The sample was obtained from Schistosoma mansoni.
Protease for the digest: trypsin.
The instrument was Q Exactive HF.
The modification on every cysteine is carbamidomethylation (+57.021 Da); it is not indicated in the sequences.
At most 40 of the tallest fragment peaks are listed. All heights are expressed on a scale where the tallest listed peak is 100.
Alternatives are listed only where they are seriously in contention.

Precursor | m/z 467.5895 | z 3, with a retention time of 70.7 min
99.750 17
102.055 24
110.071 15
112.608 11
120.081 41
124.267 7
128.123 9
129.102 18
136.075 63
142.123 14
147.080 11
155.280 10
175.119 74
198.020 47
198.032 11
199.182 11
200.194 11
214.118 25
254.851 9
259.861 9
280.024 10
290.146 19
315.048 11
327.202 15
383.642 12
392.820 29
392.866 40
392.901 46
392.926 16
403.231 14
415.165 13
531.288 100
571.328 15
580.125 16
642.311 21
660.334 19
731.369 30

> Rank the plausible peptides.
VNIIMVAEGAIDR (99%)

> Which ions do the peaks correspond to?
102.06 (E immonium), 175.12 (y(1)), 214.12 (b(2)), 290.15 (y(2)), 327.20 (b(3)), 403.23 (y(3)), 531.29 (y(5)), 571.33 (b(5)), 660.33 (y(6)), 731.37 (y(7))

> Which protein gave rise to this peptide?
ATP-dependent 6-phosphofructokinase (PFK, Q27778), residues 259 to 271 (shared; other genes: 2).

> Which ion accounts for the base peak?
The ion at m/z 531.288 is y(5), corresponding to the last 5 residues (GAIDR), charge 1+.